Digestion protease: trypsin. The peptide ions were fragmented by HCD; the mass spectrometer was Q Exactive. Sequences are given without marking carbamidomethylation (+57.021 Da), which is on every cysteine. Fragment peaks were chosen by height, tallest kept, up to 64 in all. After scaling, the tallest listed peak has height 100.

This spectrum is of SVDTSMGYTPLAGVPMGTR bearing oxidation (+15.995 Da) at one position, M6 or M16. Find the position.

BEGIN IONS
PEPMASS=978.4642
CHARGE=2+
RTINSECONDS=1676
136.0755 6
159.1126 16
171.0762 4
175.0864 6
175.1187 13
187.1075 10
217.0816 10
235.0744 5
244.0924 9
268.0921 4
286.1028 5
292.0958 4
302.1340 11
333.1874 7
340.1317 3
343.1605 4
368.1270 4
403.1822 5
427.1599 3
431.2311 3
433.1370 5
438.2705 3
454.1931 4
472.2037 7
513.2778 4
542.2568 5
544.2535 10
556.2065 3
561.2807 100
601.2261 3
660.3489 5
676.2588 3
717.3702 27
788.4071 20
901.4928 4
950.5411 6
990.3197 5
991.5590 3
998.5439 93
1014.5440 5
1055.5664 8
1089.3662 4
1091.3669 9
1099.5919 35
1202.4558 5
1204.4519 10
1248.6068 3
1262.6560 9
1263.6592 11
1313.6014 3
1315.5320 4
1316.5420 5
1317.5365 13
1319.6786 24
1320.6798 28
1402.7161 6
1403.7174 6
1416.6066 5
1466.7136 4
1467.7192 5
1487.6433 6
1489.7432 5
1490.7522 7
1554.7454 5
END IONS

The fragment evidence, y5 at 561.2807, y10 at 998.5439 and y11 at 1099.5919, agrees with M6 but not with M16. The modification is assigned to M6: SVDTSM[Oxidation]GYTPLAGVPMGTR.

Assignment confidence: high
Assigned peaks:
mz,ion
561.2807,y5
998.5439,y10
1099.5919,y11
1320.6798,y13 M+1
717.3702,y7
1319.6786,y13
788.4071,y8
159.1126,a2
175.1187,y1
1263.6592,y12 M+1
302.1340,b3
187.1075,b2
217.0816,int DT
544.2535,y5-NH3
1262.6560,y12
1490.7522,y15-CH4SO M+1
472.2037,b5-H2O
333.1874,y3
1403.7174,y14-CH4SO M+1
136.0755,imm(Y)
1402.7161,y14-CH4SO
235.0744,int SM[Oxidation]
403.1822,b4
660.3489,y6
1489.7432,y15-CH4SO
1467.7192,y14 M+1
292.0958,int SM[Oxidation]G
368.1270,int M[Oxidation]GY
901.4928,y9
1466.7136,y14
676.2588,b7-H2O
438.2705,int PLAGV